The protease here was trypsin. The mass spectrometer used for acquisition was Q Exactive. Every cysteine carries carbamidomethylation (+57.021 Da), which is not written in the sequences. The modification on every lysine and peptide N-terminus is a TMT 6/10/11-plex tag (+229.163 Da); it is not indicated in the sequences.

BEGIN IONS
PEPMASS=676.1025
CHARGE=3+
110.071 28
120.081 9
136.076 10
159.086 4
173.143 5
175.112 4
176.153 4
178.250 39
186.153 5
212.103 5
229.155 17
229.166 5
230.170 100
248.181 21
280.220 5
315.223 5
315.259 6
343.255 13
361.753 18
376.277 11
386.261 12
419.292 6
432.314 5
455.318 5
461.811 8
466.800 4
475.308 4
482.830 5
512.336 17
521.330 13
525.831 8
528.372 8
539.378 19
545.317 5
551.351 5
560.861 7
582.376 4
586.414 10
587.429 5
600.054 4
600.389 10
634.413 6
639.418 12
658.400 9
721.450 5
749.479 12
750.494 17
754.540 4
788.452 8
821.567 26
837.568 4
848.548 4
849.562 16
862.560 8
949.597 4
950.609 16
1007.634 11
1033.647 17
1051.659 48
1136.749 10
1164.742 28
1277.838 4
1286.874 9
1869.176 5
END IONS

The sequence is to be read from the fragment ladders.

Since the precursor at m/z 676.1025 has charge 3+, its neutral mass is 2025.286 Da.

Beginning at water plus a proton (19.018), read the y ions from the C-terminus:
y2 229.155: +210.137 = perhaps L/I + P (order unknown)
y3 586.414: +357.259 = K(+229.16)
y4 749.479: +163.065 = Y
y5 862.560: +113.081 = L/I
End of the y ladder to MH+: 1163.73 = an unresolved gap

b-ion ladder, read starting at the N-terminus, from a single proton (1.007):
b1 587.429: +586.422 = K(+229.16) with the terminal +229.16
b2 750.494: +163.065 = Y
b3 849.562: +99.068 = V
b4 950.609: +101.047 = T
b5 1051.659: +101.050 = T
b6 1164.742: +113.083 = L/I
b7 1277.838: +113.096 = L/I

Result: KYVTTLLYK[210.137 Da], incomplete where a mass is shown. Mass does not tell L from I, so L stands for either.

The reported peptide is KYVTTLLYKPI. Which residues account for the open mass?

PI weighs 210.137, for the gap of 210.137.
Calculated mass 2025.285 Da; observed 2025.286 Da.

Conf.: confident
Identified fragments: 136.076 imm(Y) | 229.155 y2 | 230.170 cleaved tag | 466.800 b4-H2O^2 | 586.414 y3 | 587.429 b1 | 634.413 LYK internal | 639.418 b7^2 | 749.479 y4 | 750.494 b2 | 821.567 a3 | 849.562 b3 | 862.560 y5 | 950.609 b4 | 1033.647 b5-H2O | 1051.659 b5 | 1136.749 a6 | 1164.742 b6 | 1277.838 b7